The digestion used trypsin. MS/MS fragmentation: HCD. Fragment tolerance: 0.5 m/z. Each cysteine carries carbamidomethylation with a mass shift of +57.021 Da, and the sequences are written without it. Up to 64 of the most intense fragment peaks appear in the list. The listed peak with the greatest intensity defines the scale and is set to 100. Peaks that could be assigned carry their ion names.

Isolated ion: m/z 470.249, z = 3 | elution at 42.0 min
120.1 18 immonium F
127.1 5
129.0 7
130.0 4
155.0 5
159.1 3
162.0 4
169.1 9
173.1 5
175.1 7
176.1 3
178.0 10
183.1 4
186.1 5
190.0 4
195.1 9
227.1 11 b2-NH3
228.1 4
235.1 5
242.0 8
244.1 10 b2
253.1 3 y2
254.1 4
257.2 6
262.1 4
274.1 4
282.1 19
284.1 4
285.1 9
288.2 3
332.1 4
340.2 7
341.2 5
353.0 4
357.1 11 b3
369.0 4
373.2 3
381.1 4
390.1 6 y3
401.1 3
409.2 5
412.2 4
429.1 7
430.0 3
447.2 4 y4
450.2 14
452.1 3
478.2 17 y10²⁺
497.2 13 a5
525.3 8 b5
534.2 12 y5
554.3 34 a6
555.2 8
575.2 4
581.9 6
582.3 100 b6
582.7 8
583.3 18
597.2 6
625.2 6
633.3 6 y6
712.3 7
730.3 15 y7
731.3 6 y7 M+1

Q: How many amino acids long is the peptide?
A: The peptide has 14 residues.

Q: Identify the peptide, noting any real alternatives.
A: SRLPAGPPVSGHFS [confident, 99%]

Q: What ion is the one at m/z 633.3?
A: The ion y6 accounts for m/z 633.3: the last 6 residues (VSGHFS), charge 1+.